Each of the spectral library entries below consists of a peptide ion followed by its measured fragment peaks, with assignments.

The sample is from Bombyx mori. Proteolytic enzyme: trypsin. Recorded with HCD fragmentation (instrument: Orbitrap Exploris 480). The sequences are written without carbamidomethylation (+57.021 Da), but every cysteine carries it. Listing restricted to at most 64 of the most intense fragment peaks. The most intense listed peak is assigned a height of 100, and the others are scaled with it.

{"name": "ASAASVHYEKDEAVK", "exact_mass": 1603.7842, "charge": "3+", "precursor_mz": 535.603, "peaks": [[159.077,100,"b2"],[159.113,11,"y3++"],[167.082,14],[171.114,7,"internal AV"],[175.120,20],[185.093,6],[212.104,55,"b3-H2O"],[230.114,30,"b3"],[237.136,8,"internal VH"],[240.134,9],[246.182,27,"y2"],[272.172,9],[299.065,7],[299.136,11],[301.126,9],[306.160,91],[311.173,7],[317.219,16,"y3"],[324.168,12,"internal SVH"],[395.206,12,"internal ASVH"],[398.207,6],[438.249,9],[446.263,23,"y4"],[466.242,12],[503.242,6],[518.195,11],[543.276,7,"y5-H2O"],[553.272,7],[558.268,8,"internal HYEK"],[559.779,75,"y9++"],[561.291,13,"y5"],[565.764,12],[601.290,14],[609.314,16,"y10++"],[629.308,8],[636.815,7],[652.831,45,"y11++"],[673.299,6],[679.347,9,"y12-H2O++"],[680.339,7],[688.348,78,"y12++"],[689.368,24],[714.860,6,"y13-H2O++"],[715.355,6,"y13-NH3++"],[723.867,67,"y13++"],[736.318,7],[758.363,12],[767.384,42,"y14++"],[772.372,6],[818.428,32,"y7"],[835.384,11],[845.375,8],[873.377,10],[899.389,9],[934.441,6],[972.446,19],[981.492,70,"y8"],[1001.473,6],[1059.481,9],[1118.552,47,"y9"],[1130.519,13],[1201.556,9],[1229.585,8],[1300.625,7]]}
Chance of being right: 99%

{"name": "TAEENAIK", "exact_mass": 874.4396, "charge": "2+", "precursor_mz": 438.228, "peaks": [[101.071,18],[102.055,8,"imm E"],[110.072,50],[116.071,4],[127.087,4],[129.066,3],[129.103,40,"y1-H2O"],[130.087,12,"y1-NH3"],[136.076,10],[145.098,100,"a2"],[147.113,20,"y1"],[155.081,5,"b2-H2O"],[157.134,5],[158.092,4],[171.150,9],[173.092,38,"b2"],[175.119,15],[178.087,11],[185.165,12],[199.145,4],[201.087,5],[252.109,4],[258.146,3],[260.197,8,"y2"],[276.146,7],[294.157,4],[315.130,6,"internal ENA"],[323.142,4],[331.235,5,"y3"],[355.125,8,"internal EEN-H2O"],[357.189,3],[360.667,38],[373.133,5,"internal EEN"],[384.198,4],[398.168,4],[416.173,4],[421.191,6],[426.162,9],[444.173,16,"internal AEEN"],[445.270,10],[469.222,7],[477.227,6],[499.229,4],[515.211,6],[517.221,3],[556.310,4,"y5-H2O"],[563.226,4],[566.239,5],[574.318,17,"y5"],[575.312,5],[576.299,4],[577.296,4],[583.267,34],[588.262,6],[589.267,10],[605.286,14],[628.259,3],[675.364,7],[676.366,13],[685.355,9,"y6-H2O"],[686.347,6],[703.365,53,"y6"],[720.325,15],[774.402,24,"y7"]]}
Chance of being right: 99%

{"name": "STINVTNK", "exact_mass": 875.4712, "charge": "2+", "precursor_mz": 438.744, "peaks": [[98.060,12],[101.071,7],[102.055,22],[110.072,27],[112.087,5],[116.071,46],[120.081,8],[129.067,6],[129.103,100,"y1-H2O"],[130.087,26,"y1-NH3"],[136.076,30],[139.087,18],[143.082,33],[147.056,9],[147.113,43,"y1"],[157.134,7],[161.093,41,"a2"],[169.134,10],[171.077,10,"b2-H2O"],[175.120,29],[186.124,12],[187.145,29],[189.088,34,"b2"],[197.129,11],[199.108,15],[210.026,18],[213.088,7],[214.119,12],[215.140,6],[226.119,10],[227.103,12],[228.135,18],[231.098,12],[244.131,8,"y2-NH3"],[244.166,13],[258.146,10],[261.156,23,"y2"],[276.157,8],[284.162,10,"b3-H2O"],[298.668,5],[306.160,52],[345.178,5,"y3-NH3"],[347.194,39],[362.205,40,"y3"],[388.667,52],[421.184,6],[423.219,9],[461.274,18,"y4"],[471.173,13],[503.296,9],[550.230,22],[558.292,11,"y5-NH3"],[569.266,6],[575.316,58,"y5"],[596.330,16],[618.323,14],[630.361,12],[633.263,12],[663.308,9],[679.274,47],[682.352,11],[688.401,39,"y6"],[693.382,14],[776.327,29]]}
Chance of being right: 99%

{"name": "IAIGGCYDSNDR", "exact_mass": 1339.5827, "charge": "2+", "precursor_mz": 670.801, "peaks": [[145.098,6],[147.113,7],[157.134,32,"a2"],[171.113,4,"internal IG"],[173.093,5],[175.090,3],[175.119,21,"y1"],[181.133,2],[185.129,36,"b2"],[187.144,3],[191.118,7],[197.129,3],[219.113,5],[228.135,3,"internal IGG"],[230.078,10,"internal ND"],[242.150,2,"internal AIG"],[244.167,2],[249.092,2],[262.145,4],[272.172,3],[275.081,5,"internal GGC"],[278.115,5],[290.100,2],[294.182,7],[296.198,2],[311.693,2],[360.220,15],[372.261,3],[377.146,6],[393.182,4],[416.762,19],[442.306,6],[465.174,3,"y7++"],[490.192,2],[491.222,18,"y4"],[494.243,3],[508.208,4],[561.314,2],[578.743,2,"y10++"],[606.247,13,"y5"],[622.400,5],[623.280,2],[638.350,6],[653.287,3],[661.844,3],[677.412,2],[702.407,9],[719.433,17],[732.343,2],[750.356,6],[751.359,7],[769.313,20,"y6"],[863.401,2],[864.444,3],[929.341,9,"y7"],[977.490,3],[978.491,7],[986.365,23,"y8"],[1026.355,4,"y9-NH3"],[1043.387,100,"y9"],[1061.530,4],[1156.472,23,"y10"],[1227.511,11,"y11"],[1228.497,3]]}
Chance of being right: 99%